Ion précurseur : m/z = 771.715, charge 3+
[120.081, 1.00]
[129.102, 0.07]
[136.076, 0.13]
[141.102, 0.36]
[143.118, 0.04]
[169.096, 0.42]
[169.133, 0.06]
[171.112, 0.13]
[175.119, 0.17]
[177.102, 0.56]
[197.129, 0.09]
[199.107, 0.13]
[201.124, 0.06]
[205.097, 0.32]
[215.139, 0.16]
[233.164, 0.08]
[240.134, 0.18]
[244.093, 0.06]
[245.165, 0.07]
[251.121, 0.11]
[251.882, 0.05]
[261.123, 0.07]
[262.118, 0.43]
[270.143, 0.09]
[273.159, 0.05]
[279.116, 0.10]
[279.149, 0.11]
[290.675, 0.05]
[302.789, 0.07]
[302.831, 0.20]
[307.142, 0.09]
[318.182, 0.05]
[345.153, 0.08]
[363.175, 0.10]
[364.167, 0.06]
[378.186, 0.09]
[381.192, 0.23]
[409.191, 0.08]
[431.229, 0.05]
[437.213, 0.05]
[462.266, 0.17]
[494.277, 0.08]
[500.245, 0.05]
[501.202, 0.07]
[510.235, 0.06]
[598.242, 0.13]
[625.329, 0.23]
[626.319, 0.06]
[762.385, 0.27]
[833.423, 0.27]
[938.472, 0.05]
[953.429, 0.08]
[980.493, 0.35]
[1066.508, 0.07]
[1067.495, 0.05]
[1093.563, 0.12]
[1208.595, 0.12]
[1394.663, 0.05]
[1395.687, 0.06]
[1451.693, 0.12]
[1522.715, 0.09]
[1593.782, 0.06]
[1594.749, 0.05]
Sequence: GFGFITPAAGGEDIFAHYSSIR 99%
Calculated mass: 2312.1226 Da
Matched intensity: 73%
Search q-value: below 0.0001
Residues whose order the peaks leave open: G1-F2, I5-P7, G11-E12, S19-I21
Matched peaks:
  175.12 y1
  462.27 y4
  625.33 y5
  762.39 y6
  833.42 y7
  980.49 y8
  1093.56 y9
  1208.60 y10
  1394.66 y12
  1451.69 y13
  1522.72 y14
  1593.78 y15
  205.10 b2
  262.12 b3
  409.19 b4
  177.10 a2
  381.19 a4
  141.10 int(PA-CO)
  169.10 int(PA)
  171.11 int(TP-CO)
  197.13 int(IT-H2O)
  199.11 int(TP)
  201.12 int(SI)
  215.14 int(IT)
  240.13 int(PAA)
  244.09 int(GGE)
  270.14 int(TPA)
  318.18 int(GFI)
  120.08 imm F
  136.08 imm Y

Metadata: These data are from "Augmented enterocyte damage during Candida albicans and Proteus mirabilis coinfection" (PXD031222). The study covers Candida albicans and Proteus mirabilis HI4320. Sample details: strain: HI4320; medium: KBM cell culture medium; treatment: none (unconditioned medium); time: 5 h. Proteins were proteolysed with trypsin. The instrument used was Q Exactive HF.